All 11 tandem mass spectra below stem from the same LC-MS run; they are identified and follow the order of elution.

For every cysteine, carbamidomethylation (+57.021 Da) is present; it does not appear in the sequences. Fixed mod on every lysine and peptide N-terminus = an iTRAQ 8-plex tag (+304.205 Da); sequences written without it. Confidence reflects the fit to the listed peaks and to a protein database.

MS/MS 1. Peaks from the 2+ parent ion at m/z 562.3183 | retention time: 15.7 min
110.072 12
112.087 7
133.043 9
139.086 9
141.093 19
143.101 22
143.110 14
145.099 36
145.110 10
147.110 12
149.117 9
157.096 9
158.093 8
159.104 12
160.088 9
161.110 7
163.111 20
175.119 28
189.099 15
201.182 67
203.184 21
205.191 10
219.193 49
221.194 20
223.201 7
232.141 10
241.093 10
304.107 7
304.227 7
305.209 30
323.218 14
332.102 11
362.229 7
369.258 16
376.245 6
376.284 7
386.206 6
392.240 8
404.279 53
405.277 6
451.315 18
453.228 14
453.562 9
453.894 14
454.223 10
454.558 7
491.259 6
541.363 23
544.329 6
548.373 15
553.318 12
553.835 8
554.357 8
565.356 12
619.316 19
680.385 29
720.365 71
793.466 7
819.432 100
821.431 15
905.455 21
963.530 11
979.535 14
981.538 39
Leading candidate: VTGATQSR - probable
Molecular formula: C39[13C]7H82N15[15N]O16 | Monoisotopic mass: 1122.6300 Da | Error: -7.1 ppm | Bonds covered: 4 of 7 | Taxon: Penaeus vannamei
Peak labels: 175.119 [y1+ +R]; 491.259 [y4+ +TQS]; 619.316 [y6+ +GA]; 720.365 [y7+ +T]; 404.279 [b1+ +V]; 158.093 [y1-NH3+]; 376.284 [a1+]; 553.318 [prec-H2O++]; 112.087 [immonium R-NH3]

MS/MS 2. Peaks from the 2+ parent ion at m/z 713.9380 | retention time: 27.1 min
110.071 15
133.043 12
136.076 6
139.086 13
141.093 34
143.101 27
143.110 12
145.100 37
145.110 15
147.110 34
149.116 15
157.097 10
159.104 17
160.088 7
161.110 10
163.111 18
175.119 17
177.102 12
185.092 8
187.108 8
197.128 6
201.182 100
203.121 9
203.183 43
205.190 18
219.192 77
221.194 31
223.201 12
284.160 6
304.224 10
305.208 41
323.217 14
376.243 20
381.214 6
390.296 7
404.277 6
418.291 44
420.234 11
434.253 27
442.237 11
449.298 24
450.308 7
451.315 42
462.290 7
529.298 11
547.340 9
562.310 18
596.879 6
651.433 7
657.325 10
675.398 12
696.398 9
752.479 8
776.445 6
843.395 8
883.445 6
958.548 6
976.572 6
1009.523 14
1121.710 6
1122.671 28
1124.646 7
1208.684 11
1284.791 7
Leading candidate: EQLTTVK - probable
Molecular formula: C49[13C]14H111N15[15N]2O19 | Monoisotopic mass: 1425.8653 Da | Error: -2.7 ppm | Bonds covered: 5 of 6
Peak labels: 451.315 [y1+ +K]; 651.433 [y3+ +TV]; 752.479 [y4+ +T]; 434.253 [b1+ +E]; 562.310 [b2+ +Q]; 675.398 [b3+ +L]; 776.445 [b4+ +T]; 976.572 [b6+ +TV]; 958.548 [b6-H2O+]

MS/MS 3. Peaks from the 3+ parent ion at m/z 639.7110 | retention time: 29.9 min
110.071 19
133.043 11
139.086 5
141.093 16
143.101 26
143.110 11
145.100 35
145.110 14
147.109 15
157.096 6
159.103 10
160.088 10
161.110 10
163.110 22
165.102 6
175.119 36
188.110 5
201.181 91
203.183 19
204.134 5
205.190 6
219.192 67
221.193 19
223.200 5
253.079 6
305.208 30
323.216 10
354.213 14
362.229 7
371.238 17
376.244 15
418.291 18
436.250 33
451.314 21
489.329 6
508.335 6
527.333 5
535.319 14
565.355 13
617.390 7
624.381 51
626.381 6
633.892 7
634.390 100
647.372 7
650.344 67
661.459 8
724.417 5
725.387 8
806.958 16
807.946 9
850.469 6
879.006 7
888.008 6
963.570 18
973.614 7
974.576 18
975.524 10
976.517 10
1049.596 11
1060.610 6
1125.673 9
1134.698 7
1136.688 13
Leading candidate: MVDPNKPGVPVR - confident
Molecular formula: C71[13C]14H145N23[15N]2O22S | Monoisotopic mass: 1916.1127 Da | Error: -0.8 ppm | Bonds covered: 8 of 11 | Taxon: Penaeus vannamei
Peak labels: 175.119 [y1+ +R]; 371.238 [y3+ +PV]; 527.333 [y5+ +GV]; 624.381 [y6+ +P]; 634.390 [y9++ +PNK]; 436.250 [b1+ +M]; 535.319 [b2+ +V]; 650.344 [b3+ +D]; 647.372 [b6++ +PNK]; 724.417 [b8++ +PG]; 354.213 [y3-NH3+]

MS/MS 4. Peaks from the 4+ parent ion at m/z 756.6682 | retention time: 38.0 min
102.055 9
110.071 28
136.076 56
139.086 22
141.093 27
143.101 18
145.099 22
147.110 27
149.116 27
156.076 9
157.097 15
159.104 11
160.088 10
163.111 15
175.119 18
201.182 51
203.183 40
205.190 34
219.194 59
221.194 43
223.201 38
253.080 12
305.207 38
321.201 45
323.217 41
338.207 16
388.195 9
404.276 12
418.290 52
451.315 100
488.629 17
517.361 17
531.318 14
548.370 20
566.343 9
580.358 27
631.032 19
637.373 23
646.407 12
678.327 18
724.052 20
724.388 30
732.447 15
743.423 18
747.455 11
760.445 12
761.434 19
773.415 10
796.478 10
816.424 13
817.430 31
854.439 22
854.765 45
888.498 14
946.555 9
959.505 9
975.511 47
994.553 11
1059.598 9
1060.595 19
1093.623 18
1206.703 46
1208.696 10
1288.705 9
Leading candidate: RVDQIKDQIADSSSEYEK - probable
Molecular formula: C109[13C]21H215N34[15N]3O44 | Monoisotopic mass: 3022.6339 Da | Error: +3.2 ppm | Bonds covered: 8 of 17
Peak labels: 451.315 [y1+ +K]; 580.358 [y2+ +E]; 743.423 [y3+ +Y]; 959.505 [y5+ +SE]; 338.207 [b3++ +RVD]; 732.447 [b7++]; 488.629 [b7+++]; 796.478 [b8++ +Q]; 531.318 [b8+++]; 631.032 [b11+++ +IAD]; 102.055 [immonium E]; 136.076 [immonium Y]

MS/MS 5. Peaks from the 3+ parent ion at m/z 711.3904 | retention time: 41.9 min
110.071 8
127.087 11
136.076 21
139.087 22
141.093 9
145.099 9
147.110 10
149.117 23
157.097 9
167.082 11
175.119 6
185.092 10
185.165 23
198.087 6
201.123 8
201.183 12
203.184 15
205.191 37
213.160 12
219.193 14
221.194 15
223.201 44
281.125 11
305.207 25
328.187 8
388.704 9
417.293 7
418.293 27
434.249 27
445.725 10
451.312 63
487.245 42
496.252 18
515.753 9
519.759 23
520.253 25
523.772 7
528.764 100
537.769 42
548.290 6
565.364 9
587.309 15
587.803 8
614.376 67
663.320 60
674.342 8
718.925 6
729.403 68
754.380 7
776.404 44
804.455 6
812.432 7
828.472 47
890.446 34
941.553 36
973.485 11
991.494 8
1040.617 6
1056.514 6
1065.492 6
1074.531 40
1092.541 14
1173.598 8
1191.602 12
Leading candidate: EGGDLNTTVLVDYK - confident
Molecular formula: C80[13C]14H154N22[15N]2O31 | Monoisotopic mass: 2131.1622 Da | Error: -6.0 ppm | Bonds covered: 12 of 13 | Taxon: Penaeus vannamei
Peak labels: 451.312 [y1+ +K]; 614.376 [y2+ +Y]; 729.403 [y3+ +D]; 828.472 [y4+ +V]; 941.553 [y5+ +L]; 1040.617 [y6+ +V]; 434.249 [b1+ +E]; 548.290 [b3+ +GG]; 663.320 [b4+ +D]; 776.404 [b5+ +L]; 890.446 [b6+ +N]; 991.494 [b7+ +T]; 1092.541 [b8+ +T]; 1191.602 [b9+ +V]; 812.432 [y12-H2O++]; 973.485 [b7-H2O+]; 1074.531 [b8-H2O+]; 1173.598 [b9-H2O+]; 185.165 [int(VL-CO)]; 201.123 [int(TV)]; 213.160 [int(VL)]; 328.187 [int(LVD)]; 136.076 [immonium Y]

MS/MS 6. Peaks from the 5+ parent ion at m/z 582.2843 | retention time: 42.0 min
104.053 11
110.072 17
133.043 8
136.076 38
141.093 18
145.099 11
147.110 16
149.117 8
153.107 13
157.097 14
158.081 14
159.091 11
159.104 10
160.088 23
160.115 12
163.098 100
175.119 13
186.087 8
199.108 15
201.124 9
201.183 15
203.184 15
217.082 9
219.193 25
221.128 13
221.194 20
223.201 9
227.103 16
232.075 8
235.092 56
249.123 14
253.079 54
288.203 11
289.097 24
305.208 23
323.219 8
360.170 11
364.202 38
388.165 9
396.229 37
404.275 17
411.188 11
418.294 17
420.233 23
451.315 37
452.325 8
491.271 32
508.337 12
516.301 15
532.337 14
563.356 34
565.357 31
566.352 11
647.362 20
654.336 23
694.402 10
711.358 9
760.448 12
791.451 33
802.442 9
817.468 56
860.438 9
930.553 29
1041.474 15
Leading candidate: DAYGQSDIEDSMICAGVPEGGK - probable
Molecular formula: C108[13C]14H195N31[15N]2O44S2 | Monoisotopic mass: 2906.3887 Da | Error: -1.2 ppm | Bonds covered: 10 of 21
Peak labels: 451.315 [y1+ +K]; 508.337 [y2+ +G]; 565.357 [y3+ +G]; 694.402 [y4+ +E]; 791.451 [y5+ +P]; 396.229 [y5++]; 420.233 [b1+ +D]; 491.271 [b2+ +A]; 654.336 [b3+ +Y]; 711.358 [b4+ +G]; 1041.474 [b7+ +QSD]; 289.097 [int(CAG)]; 388.165 [int(CAGV)]; 104.053 [immonium M]; 133.043 [immonium C(cam)]; 136.076 [immonium Y]

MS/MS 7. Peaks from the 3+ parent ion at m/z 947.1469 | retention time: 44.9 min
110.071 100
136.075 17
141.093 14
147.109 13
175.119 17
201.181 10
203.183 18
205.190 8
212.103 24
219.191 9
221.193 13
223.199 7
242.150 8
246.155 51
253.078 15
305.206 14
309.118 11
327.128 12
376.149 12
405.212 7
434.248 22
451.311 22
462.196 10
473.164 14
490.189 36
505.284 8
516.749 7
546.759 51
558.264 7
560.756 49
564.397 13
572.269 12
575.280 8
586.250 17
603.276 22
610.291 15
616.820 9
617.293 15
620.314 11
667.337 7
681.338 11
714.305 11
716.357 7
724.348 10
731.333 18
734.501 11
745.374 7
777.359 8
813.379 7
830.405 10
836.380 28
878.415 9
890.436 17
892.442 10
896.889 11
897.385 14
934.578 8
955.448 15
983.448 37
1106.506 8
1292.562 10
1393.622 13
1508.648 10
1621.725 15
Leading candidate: WEEEHQYGNAEDIAEGIIK - probable
Molecular formula: C112[13C]14H191N31[15N]2O41 | Monoisotopic mass: 2838.4286 Da | Error: -3.4 ppm | Bonds covered: 7 of 18 | Taxon: Penaeus vannamei
Peak labels: 451.311 [y1+ +K]; 564.397 [y2+ +I]; 734.501 [y4+ +GI]; 934.578 [y6+ +AE]; 878.415 [b4+]; 572.269 [b6++ +HQ]; 896.889 [b12++]; 110.071 [immonium H]; 136.075 [immonium Y]; 897.385 [b12++ iso1]

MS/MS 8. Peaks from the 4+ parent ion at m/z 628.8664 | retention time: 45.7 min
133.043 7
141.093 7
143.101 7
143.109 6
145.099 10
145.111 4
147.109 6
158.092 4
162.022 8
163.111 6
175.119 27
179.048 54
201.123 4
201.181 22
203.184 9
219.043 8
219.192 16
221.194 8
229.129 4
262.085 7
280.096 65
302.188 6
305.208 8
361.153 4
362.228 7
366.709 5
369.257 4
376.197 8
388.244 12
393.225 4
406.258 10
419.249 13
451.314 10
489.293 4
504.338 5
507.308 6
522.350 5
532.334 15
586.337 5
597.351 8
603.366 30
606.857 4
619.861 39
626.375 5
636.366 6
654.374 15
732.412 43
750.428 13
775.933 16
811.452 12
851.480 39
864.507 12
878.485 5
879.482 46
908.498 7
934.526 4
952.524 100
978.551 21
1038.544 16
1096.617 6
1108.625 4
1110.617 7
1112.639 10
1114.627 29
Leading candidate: NKLNDLEDALQQAK - probable
Molecular formula: C88[13C]21H186N29[15N]3O34 | Monoisotopic mass: 2511.4425 Da | Error: -2.4 ppm | Bonds covered: 6 of 13 | Taxon: Homo sapiens
Peak labels: 451.314 [y1+ +K]; 522.350 [y2+ +A]; 419.249 [b1+ +N]; 597.351 [b5++]; 775.933 [b8++ +LED]; 811.452 [b9++ +A]; 504.338 [y2-H2O+]; 305.208 [tag ion]

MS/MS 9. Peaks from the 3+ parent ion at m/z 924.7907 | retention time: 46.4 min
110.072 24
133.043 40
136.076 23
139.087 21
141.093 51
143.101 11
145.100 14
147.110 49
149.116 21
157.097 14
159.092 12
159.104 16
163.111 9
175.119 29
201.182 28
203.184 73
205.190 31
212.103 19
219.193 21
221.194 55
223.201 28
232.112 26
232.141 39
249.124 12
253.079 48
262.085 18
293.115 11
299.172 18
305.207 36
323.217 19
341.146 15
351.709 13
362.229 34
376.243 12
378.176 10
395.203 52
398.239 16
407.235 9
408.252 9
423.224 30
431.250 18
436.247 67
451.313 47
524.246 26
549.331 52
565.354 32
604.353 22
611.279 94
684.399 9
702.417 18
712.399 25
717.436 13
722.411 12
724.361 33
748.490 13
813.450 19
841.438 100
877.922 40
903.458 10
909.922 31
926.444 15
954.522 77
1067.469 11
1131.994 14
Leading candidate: MLYELPPLDM[Oxidation]GSCDQHNK - probable
Molecular formula: C105[13C]14H190N30[15N]2O37S3 | Monoisotopic mass: 2771.3542 Da | Error: -1.4 ppm | Bonds covered: 8 of 17 | Taxon: Penaeus vannamei
Peak labels: 451.313 [y1+ +K]; 565.354 [y2+ +N]; 702.417 [y3+ +H]; 351.709 [y3++]; 909.922 [y13++]; 436.247 [b1+ +M]; 549.331 [b2+ +L]; 712.399 [b3+ +Y]; 841.438 [b4+ +E]; 954.522 [b5+ +L]; 813.450 [y4-NH3+]; 407.235 [y4-NH3++]; 877.922 [y13-CH4SO++]; 408.252 [a1+]; 684.399 [a3+]; 903.458 [prec-CH4SO+++]; 110.072 [immonium H]; 133.043 [immonium C(cam)]; 136.076 [immonium Y]; 305.207 [tag ion]

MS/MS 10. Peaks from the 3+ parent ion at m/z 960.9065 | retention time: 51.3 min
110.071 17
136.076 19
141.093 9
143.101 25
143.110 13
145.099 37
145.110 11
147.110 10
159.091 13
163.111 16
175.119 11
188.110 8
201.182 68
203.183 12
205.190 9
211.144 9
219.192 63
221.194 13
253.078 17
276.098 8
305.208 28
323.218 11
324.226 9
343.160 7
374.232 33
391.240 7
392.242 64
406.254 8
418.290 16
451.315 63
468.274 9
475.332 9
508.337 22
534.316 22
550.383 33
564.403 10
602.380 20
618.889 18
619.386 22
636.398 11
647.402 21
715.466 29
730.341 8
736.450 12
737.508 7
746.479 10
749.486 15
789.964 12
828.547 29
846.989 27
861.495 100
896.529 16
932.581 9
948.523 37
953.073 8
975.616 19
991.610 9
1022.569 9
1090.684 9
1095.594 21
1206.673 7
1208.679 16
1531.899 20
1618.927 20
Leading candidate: KIVTANNLDNVVEIIQGK - probable
Molecular formula: C107[13C]21H222N33[15N]3O37 | Monoisotopic mass: 2879.7212 Da | Error: -8.2 ppm | Bonds covered: 9 of 17 | Taxon: Penaeus vannamei
Peak labels: 451.315 [y1+ +K]; 508.337 [y2+ +G]; 636.398 [y3+ +Q]; 749.486 [y4+ +I]; 991.610 [y6+ +EI]; 1090.684 [y7+ +V]; 1531.899 [y11+]; 737.508 [b1+ +K]; 475.332 [b3++ +IV]

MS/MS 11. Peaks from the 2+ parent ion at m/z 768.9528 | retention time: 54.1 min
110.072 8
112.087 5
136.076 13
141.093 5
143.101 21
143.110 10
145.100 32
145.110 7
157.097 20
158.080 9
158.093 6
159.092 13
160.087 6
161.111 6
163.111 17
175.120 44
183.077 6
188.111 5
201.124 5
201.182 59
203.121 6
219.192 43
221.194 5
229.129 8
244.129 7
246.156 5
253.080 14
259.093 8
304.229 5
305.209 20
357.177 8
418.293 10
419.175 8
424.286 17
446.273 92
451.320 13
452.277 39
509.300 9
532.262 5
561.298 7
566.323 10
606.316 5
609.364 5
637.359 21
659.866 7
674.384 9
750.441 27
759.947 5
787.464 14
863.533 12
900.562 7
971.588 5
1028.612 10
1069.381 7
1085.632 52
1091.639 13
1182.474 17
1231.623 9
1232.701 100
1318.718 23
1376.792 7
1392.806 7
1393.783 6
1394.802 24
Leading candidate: FGGAIIIDSIAR - confident
Molecular formula: C63[13C]7H117N18[15N]O19 | Monoisotopic mass: 1535.8978 Da | Error: -4.4 ppm | Bonds covered: 10 of 11
Peak labels: 175.120 [y1+ +R]; 246.156 [y2+ +A]; 446.273 [y4+ +SI]; 561.298 [y5+ +D]; 674.384 [y6+ +I]; 787.464 [y7+ +I]; 900.562 [y8+ +I]; 971.588 [y9+ +A]; 1028.612 [y10+ +G]; 1085.632 [y11+ +G]; 452.277 [b1+ +F]; 509.300 [b2+ +G]; 566.323 [b3+ +G]; 637.359 [b4+ +A]; 750.441 [b5+ +I]; 863.533 [b6+ +I]; 1091.639 [b8+ +ID]; 158.093 [y1-NH3+]; 229.129 [y2-NH3+]; 424.286 [a1+]; 609.364 [a4+]; 759.947 [prec-H2O++]; 201.124 [int(SI)]; 112.087 [immonium R-NH3]

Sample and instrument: The sample was taken from Penaeus vannamei. The sample: material: hepatopancreas; treatment: white spot syndrome virus infection; time: 12 h post infection. Enzymatic digestion was performed using trypsin. Acquired on Q Exactive HF.